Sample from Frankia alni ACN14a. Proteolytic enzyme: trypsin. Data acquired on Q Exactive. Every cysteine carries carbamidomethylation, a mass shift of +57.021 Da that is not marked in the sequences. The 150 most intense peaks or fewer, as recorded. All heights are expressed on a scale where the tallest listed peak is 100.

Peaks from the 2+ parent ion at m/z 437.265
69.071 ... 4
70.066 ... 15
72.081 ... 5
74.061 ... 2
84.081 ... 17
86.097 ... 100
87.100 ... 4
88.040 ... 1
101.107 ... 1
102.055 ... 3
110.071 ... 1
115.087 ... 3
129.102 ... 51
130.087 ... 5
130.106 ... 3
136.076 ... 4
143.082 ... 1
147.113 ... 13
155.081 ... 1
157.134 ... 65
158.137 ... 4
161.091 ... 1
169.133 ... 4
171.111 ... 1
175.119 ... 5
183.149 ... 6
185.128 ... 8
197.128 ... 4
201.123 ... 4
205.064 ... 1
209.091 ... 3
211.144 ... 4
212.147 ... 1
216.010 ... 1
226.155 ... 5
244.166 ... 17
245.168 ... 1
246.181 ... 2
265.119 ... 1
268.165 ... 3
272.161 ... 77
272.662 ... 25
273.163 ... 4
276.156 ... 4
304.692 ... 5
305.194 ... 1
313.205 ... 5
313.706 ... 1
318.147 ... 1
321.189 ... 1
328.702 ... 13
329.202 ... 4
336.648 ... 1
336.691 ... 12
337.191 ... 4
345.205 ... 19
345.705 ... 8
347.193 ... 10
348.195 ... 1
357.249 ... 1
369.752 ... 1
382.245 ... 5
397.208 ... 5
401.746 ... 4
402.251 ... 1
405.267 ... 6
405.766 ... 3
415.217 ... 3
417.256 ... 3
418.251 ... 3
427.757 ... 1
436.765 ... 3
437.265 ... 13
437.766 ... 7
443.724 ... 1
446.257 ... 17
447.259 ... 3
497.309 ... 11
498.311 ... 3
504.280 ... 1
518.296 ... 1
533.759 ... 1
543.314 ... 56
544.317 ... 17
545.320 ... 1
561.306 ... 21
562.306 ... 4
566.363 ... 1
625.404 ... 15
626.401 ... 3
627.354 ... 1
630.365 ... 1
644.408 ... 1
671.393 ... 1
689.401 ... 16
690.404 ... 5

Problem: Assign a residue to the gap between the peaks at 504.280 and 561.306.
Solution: Measured gap 57.026 versus residue mass 57.021: a match to glycine (G).

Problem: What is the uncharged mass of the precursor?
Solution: Mass (neutral) 872.515 Da, computed as (m/z − 1.00728) × 2.

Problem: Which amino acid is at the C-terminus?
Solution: Lysine, K.

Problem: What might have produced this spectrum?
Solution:
1. AIKGM[Oxidation]LPK [99%]

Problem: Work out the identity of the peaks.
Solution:
147.11: y1
244.17: y2
357.25: y3
504.28: y4
561.31: y5
689.40: y6
345.21: y6^2+
401.75: y7^2+
185.13: b2
630.37: b6
129.10: y1-18
130.09: y1-17
226.16: y2-18
497.31: y5-64
625.40: y6-64
313.21: y6-64^2+
336.69: y6-17^2+
566.36: b6-64
157.13: a2
405.27: parent-64^2+
437.27: parent^2+
183.15: int. LP-28
205.06: int. GM[Oxidation]
211.14: int. LP
318.15: int. GM[Oxidation]L
70.07: imm. P
84.08: imm. K-17
86.10: imm. L/I
101.11: imm. K
87.10: imm. L/I 13C
130.11: y1-18 13C
158.14: a2 13C
212.15: int. LP 13C
245.17: y2 13C
313.71: y6-64^2+ 13C
337.19: y6-17^2+ 13C
345.71: y6^2+ 13C
402.25: y7^2+ 13C
405.77: parent-64^2+ 13C
437.77: parent^2+ 13C
498.31: y5-64 13C
562.31: y5 13C
626.40: y6-64 13C
690.40: y6 13C